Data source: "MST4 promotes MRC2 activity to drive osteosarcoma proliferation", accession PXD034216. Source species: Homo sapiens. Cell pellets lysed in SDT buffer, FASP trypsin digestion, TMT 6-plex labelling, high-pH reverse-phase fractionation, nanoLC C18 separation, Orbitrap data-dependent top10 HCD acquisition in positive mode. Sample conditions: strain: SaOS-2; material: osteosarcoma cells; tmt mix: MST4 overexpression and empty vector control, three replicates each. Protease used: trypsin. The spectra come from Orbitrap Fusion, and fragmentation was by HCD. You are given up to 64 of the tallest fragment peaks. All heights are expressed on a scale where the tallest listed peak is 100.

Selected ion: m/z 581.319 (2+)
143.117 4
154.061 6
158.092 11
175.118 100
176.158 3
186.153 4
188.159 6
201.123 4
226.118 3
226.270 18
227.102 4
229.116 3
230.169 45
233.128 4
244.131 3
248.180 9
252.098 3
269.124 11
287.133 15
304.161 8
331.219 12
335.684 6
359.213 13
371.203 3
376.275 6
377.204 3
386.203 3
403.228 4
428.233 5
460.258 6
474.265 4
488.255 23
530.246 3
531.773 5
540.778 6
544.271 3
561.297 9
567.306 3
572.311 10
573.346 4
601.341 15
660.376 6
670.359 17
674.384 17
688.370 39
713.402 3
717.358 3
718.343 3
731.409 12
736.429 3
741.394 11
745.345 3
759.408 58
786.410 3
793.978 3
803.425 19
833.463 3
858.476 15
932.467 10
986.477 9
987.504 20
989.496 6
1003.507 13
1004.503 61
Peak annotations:
175.12 → y1
304.16 → y2
403.23 → y3
474.27 → y4
561.30 → y5
674.38 → y6
803.43 → y7
359.21 → b1
488.26 → b2
601.34 → b3
688.37 → b4
759.41 → b5
858.48 → b6
158.09 → y1-17
287.13 → y2-17
386.20 → y3-17
544.27 → y5-17
670.36 → b4-18
741.39 → b5-18
331.22 → a1
460.26 → a2
573.35 → a3
660.38 → a4
731.41 → a5
572.31 → precursor-18^2
201.12 → int. LS
229.12 → int. VE
230.17 → intact tag
Match: (tmt)-EELSAVER (confidence 99%)
Calculated mass: 1160.6240 Da; Explained intensity: 65%; Backbone bonds with an ion: 7 of 7; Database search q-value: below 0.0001; From protein: Proliferation marker protein Ki-67 (MKI67, P46013); Residues: 2614-2621; Organism: Homo sapiens; Stretches of unproven order: none